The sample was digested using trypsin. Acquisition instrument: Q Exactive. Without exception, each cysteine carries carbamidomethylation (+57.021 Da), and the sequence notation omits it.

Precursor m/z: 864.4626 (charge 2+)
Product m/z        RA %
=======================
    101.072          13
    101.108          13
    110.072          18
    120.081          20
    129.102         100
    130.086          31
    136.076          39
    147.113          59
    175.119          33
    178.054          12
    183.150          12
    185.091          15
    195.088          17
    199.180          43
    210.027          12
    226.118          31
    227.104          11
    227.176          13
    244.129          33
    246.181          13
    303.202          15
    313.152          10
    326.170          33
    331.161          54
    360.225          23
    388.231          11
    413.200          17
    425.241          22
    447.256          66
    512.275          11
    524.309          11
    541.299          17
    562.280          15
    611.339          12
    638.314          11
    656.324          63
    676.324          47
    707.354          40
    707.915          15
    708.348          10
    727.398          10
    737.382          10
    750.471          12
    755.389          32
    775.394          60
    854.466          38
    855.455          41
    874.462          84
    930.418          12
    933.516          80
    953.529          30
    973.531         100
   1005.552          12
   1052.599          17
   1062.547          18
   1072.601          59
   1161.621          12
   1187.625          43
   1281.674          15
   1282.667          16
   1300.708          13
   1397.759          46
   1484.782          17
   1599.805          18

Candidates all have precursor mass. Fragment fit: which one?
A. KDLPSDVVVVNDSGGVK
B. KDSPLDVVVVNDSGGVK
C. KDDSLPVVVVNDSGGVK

KDSPLDVVVVNDSGGVK, labeled B.

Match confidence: very high
Fragment matches:
- y1, 147.113
- y2, 246.181
- y3, 303.202
- y4, 360.225
- y5, 447.256
- y6, 562.280
- y7, 676.324
- y8, 775.394
- y9, 874.462
- y10, 973.531
- y11, 1072.601
- y12, 1187.625
- y13, 1300.708
- y14, 1397.759
- y15, 1484.782
- y16, 1599.805
- b2, 244.129
- b3, 331.161
- b5, 541.299
- b6, 656.324
- b7, 755.389
- b8, 854.466
- b9, 953.529
- b10, 1052.599
- b12, 1281.674
- y1-H2O, 129.102
- y1-NH3, 130.086
- b2-H2O, 226.118
- b2-NH3, 227.104
- b3-H2O, 313.152
- b6-H2O, 638.314
- b7-H2O, 737.382
- a1, 101.108
- a7, 727.398
- prec-H2O++, 855.455
- internal-SP, 185.091
- internal-PLD, 326.170
- internal-DSPL, 413.200
- internal-PLDV, 425.241
- internal-PLDVV, 524.309
- b12 13C, 1282.667